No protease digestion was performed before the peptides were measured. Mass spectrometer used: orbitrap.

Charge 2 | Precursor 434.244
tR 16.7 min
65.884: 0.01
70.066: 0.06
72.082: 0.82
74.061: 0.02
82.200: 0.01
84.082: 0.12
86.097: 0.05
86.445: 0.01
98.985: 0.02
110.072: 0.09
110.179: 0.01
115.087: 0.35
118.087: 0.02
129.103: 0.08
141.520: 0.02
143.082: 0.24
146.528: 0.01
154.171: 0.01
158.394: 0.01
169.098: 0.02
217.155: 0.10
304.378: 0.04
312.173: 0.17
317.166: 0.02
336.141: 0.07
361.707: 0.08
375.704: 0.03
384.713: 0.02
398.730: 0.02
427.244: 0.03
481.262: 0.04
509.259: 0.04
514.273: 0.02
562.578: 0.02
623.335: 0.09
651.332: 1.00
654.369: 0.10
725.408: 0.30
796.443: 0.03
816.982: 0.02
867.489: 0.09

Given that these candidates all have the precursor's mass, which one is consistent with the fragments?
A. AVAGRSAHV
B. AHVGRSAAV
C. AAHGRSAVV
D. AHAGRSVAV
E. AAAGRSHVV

AAAGRSHVV, listed as E. Matched b and y ions: 4 for A, 4 for B, 8 for C, 4 for D and 11 for E.

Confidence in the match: 99%
Annotation: b7 at 651.332, imm V at 72.082, a2 at 115.087, y7 at 725.408, b2 at 143.082, y2 at 217.155, y6 at 654.369, a7 at 623.335, imm H at 110.072, b8²⁺ at 375.704, b5 at 427.244, y8 at 796.443, y8²⁺ at 398.730, b7-H2O²⁺ at 317.166, b6 at 514.273, y1 at 118.087